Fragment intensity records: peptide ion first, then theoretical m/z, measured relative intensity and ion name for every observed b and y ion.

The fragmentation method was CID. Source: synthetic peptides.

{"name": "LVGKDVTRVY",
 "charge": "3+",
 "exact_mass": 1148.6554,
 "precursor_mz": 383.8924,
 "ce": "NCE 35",
 "peaks": [[182.081, 2, "y1"], [213.160, 13, "b2"], [469.259, 100, "y8^2"], [484.798, 3, "b9^2"], [518.793, 37, "y9^2"], [538.298, 4, "y4"], [752.394, 2, "y6"]]}

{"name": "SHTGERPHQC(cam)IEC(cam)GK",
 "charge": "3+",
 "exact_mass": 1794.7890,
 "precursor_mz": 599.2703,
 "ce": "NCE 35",
 "peaks": [[225.098, 21, "b2"], [326.146, 4, "b3"], [364.165, 6, "y3"], [493.208, 2, "y4"], [512.210, 1, "b5"], [515.744, 1, "b9^2"], [564.750, 11, "y9^2"], [642.800, 4, "y10^2"], [652.302, 1, "b11^2"], [716.823, 6, "b12^2"], [735.832, 77, "y12^2"], [766.322, 3, "y6"], [786.356, 100, "y13^2"], [796.838, 1, "b13^2"], [825.349, 5, "b14^2"], [902.423, 1, "b8"]]}

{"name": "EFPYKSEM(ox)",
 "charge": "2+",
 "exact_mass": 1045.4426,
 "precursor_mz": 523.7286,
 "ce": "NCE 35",
 "peaks": [[166.053, 8, "y1"], [277.118, 8, "b2"], [376.684, 6, "b6^2"], [382.128, 5, "y3"], [385.673, 100, "y6^2"], [441.206, 10, "b7^2"], [459.207, 2, "y7^2"], [510.223, 7, "y4"], [673.286, 4, "y5"], [752.361, 1, "b6"], [770.339, 24, "y6"], [881.404, 4, "b7"]]}

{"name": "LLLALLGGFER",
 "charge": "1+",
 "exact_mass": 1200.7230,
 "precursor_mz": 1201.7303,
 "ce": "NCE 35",
 "peaks": [[340.259, 5, "b3"], [411.297, 70, "b4"], [451.230, 10, "y3"], [508.251, 35, "y4"], [524.381, 100, "b5"], [565.273, 30, "y5"], [637.465, 49, "b6"], [678.357, 18, "y6"], [694.486, 16, "b7"], [751.508, 34, "b8"], [791.441, 29, "y7"], [862.478, 60, "y8"], [898.576, 24, "b9"], [975.562, 49, "y9"], [1027.619, 21, "b10"], [1088.646, 23, "y10"]]}

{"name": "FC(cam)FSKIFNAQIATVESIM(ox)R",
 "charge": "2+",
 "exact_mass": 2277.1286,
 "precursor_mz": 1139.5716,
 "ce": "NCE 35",
 "peaks": [[455.175, 8, "b3"], [522.270, 17, "y4"], [542.207, 12, "b4"], [651.313, 21, "y5"], [670.302, 17, "b5"], [714.361, 4, "b12^2"], [750.381, 21, "y6"], [783.386, 46, "b6"], [804.924, 4, "y14^2"], [814.419, 4, "b14^2"], [851.429, 33, "y7"], [868.972, 8, "y15^2"], [878.940, 4, "b15^2"], [912.488, 17, "y16^2"], [922.466, 54, "y8"], [930.454, 33, "b7"], [986.022, 21, "y17^2"], [1035.550, 33, "y9"], [1044.497, 21, "b8"], [1052.516, 8, "b18^2"], [1066.037, 12, "y18^2"], [1115.534, 29, "b9"], [1163.609, 38, "y10"], [1234.646, 29, "y11"], [1243.593, 17, "b10"], [1348.689, 50, "y12"], [1356.677, 33, "b11"], [1427.714, 21, "b12"], [1495.757, 100, "y13"], [1528.762, 12, "b13"], [1608.841, 46, "y14"], [1627.830, 21, "b14"], [1756.873, 17, "b15"], [1956.989, 4, "b17"]]}

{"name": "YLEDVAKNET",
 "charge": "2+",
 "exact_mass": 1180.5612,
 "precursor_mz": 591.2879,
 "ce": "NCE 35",
 "peaks": [[249.108, 31, "y2"], [277.155, 21, "b2"], [331.179, 1, "y6^2"], [363.151, 3, "y3"], [406.197, 9, "b3"], [453.214, 2, "y8^2"], [467.237, 6, "b8^2"], [491.246, 23, "y4"], [509.756, 7, "y9^2"], [521.224, 13, "b4"], [531.759, 100, "b9^2"], [562.283, 47, "y5"], [620.293, 25, "b5"], [661.352, 12, "y6"], [691.330, 19, "b6"], [776.378, 25, "y7"], [819.425, 10, "b7"], [905.421, 47, "y8"], [933.468, 16, "b8"], [1018.505, 3, "y9"], [1062.510, 29, "b9"]]}

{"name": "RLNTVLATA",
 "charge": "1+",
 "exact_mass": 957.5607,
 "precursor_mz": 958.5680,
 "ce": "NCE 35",
 "peaks": [[270.192, 2, "b2"], [375.224, 6, "y4"], [384.235, 11, "b3"], [485.283, 13, "b4"], [575.340, 2, "y6"], [584.352, 29, "b5"], [697.436, 36, "b6"], [768.473, 54, "b7"], [802.467, 2, "y8"], [869.520, 100, "b8"]]}

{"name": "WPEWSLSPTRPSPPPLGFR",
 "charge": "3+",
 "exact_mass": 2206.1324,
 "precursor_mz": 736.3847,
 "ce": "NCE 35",
 "peaks": [[284.139, 3, "b2"], [392.229, 4, "y7^2"], [413.182, 11, "b3"], [484.272, 1, "y9^2"], [562.322, 2, "y10^2"], [589.346, 2, "y5"], [599.261, 4, "b4"], [612.846, 2, "y11^2"], [620.809, 3, "b10^2"], [661.372, 33, "y12^2"], [669.336, 11, "b11^2"], [686.293, 6, "b5"], [704.888, 100, "y13^2"], [712.852, 2, "b12^2"], [761.378, 53, "b13^2"], [783.451, 6, "y7"], [799.377, 3, "b6"], [804.946, 70, "y15^2"], [858.431, 1, "b15^2"], [870.483, 1, "y8"], [886.409, 2, "b7"], [897.986, 69, "y16^2"], [962.507, 52, "y17^2"], [967.536, 12, "y9"], [1011.034, 55, "y18^2"], [1017.018, 1, "b18^2"], [1084.510, 15, "b9"]]}

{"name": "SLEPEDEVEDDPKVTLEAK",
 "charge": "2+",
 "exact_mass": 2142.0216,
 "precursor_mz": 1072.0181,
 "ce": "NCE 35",
 "peaks": [[460.277, 1, "y4"], [561.324, 7, "y5"], [660.393, 2, "y6"], [671.288, 2, "b6"], [672.356, 1, "y12^2"], [736.878, 2, "y13^2"], [794.391, 3, "y14^2"], [800.331, 4, "b7"], [885.540, 100, "y8"], [898.925, 7, "b16^2"], [899.399, 9, "b8"], [907.439, 67, "y16^2"], [963.447, 8, "b17^2"], [971.960, 7, "y17^2"], [998.965, 1, "b18^2"], [1000.567, 17, "y9"], [1028.442, 6, "b9"], [1115.594, 8, "y10"], [1143.469, 4, "b10"], [1244.637, 13, "y11"], [1258.496, 34, "b11"], [1343.705, 7, "y12"], [1472.748, 6, "y13"], [1582.712, 5, "b14"], [1587.775, 2, "y14"], [1683.760, 1, "b15"], [1796.844, 2, "b16"], [1813.870, 2, "y16"], [1925.886, 2, "b17"]]}

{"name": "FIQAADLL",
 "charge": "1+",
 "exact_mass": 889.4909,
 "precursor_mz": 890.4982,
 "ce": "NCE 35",
 "peaks": [[389.218, 4, "b3"], [460.255, 4, "b4"], [502.287, 3, "y5"], [531.293, 9, "b5"], [630.346, 7, "y6"], [646.320, 24, "b6"], [759.404, 100, "b7"]]}

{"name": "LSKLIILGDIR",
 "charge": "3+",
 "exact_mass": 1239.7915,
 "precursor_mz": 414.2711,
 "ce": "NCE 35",
 "peaks": [[201.123, 2, "b2"], [230.629, 3, "y4^2"], [278.197, 2, "b5^2"], [287.171, 51, "y5^2"], [288.203, 25, "y2"], [329.218, 3, "b3"], [334.739, 30, "b6^2"], [343.713, 9, "y6^2"], [391.281, 48, "b7^2"], [403.230, 10, "y3"], [442.302, 2, "b4"], [460.251, 100, "y4"], [477.305, 8, "b9^2"], [520.845, 7, "y9^2"], [555.386, 20, "b5"], [564.361, 14, "y10^2"], [573.336, 40, "y5"], [668.471, 51, "b6"], [686.420, 2, "y6"], [781.555, 2, "b7"]]}

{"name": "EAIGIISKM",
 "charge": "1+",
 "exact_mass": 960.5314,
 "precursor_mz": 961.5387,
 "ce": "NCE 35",
 "peaks": [[278.153, 2, "y2"], [314.171, 4, "b3"], [365.185, 6, "y3"], [371.193, 17, "b4"], [478.269, 21, "y4"], [484.277, 42, "b5"], [591.353, 4, "y5"], [597.361, 24, "b6"], [648.375, 23, "y6"], [684.393, 20, "b7"], [761.459, 86, "y7"], [812.488, 100, "b8"], [832.496, 9, "y8"]]}

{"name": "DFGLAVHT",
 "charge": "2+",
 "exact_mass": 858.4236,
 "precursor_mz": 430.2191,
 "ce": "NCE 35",
 "peaks": [[257.124, 22, "y2"], [263.103, 39, "b2"], [320.124, 33, "b3"], [356.193, 18, "y3"], [370.690, 3, "b7^2"], [372.706, 3, "y7^2"], [504.245, 14, "b5"], [540.314, 8, "y5"], [597.336, 100, "y6"], [603.314, 10, "b6"], [740.373, 4, "b7"]]}

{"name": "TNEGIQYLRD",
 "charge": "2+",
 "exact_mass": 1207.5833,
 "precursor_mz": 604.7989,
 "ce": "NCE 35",
 "peaks": [[216.098, 15, "b2"], [290.146, 30, "y2"], [345.140, 15, "b3"], [347.680, 2, "y5^2"], [402.162, 6, "b4"], [403.230, 29, "y3"], [404.222, 5, "y6^2"], [497.254, 19, "y8^2"], [515.246, 33, "b5"], [538.280, 30, "b9^2"], [554.275, 8, "y9^2"], [566.293, 59, "y4"], [643.305, 15, "b6"], [694.352, 100, "y5"], [806.368, 8, "b7"], [807.436, 15, "y6"], [864.457, 52, "y7"], [919.452, 13, "b8"], [993.500, 42, "y8"]]}